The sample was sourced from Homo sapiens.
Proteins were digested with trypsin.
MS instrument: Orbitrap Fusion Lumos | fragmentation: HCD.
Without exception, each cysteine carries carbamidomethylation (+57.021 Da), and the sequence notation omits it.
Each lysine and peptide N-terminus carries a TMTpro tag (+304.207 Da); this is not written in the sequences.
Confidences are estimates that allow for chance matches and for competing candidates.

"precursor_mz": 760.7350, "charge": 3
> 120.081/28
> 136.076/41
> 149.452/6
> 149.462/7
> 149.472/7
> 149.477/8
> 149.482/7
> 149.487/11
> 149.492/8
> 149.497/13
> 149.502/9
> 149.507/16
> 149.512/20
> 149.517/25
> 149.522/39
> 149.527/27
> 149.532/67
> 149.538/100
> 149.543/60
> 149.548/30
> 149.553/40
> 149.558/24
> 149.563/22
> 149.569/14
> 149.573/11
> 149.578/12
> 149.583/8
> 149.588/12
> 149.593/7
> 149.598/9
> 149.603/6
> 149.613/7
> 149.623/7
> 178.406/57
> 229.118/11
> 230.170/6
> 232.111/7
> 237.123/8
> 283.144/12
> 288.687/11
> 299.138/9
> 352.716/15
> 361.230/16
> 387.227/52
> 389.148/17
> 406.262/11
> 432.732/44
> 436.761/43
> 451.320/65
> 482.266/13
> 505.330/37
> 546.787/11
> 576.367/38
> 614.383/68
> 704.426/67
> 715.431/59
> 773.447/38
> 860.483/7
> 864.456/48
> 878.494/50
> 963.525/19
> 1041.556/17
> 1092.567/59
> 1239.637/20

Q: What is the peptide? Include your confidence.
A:
#1 TVAQCVEFYYTYK, very strong, 99%

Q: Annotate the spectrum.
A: 120.081 [imm F] | 136.076 [imm Y] | 389.148 [int CVE] | 406.262 [b1] | 451.320 [y1] | 505.330 [b2] | 576.367 [b3] | 614.383 [y2] | 704.426 [b4] | 715.431 [y3] | 860.483 [y4-H2O] | 864.456 [b5] | 878.494 [y4] | 963.525 [b6] | 1041.556 [y5] | 1092.567 [b7] | 1239.637 [b8]

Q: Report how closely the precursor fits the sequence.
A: With a calculated m/z of 760.7337, the error comes to +1.7 ppm.

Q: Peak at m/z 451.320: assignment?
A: mz=451.320; ion=y1; description=the last residue (K), charge 1+

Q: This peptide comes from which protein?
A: Mitotic deacetylase-associated SANT domain protein (MIDEAS, Q6PJG2), residues 863 to 875.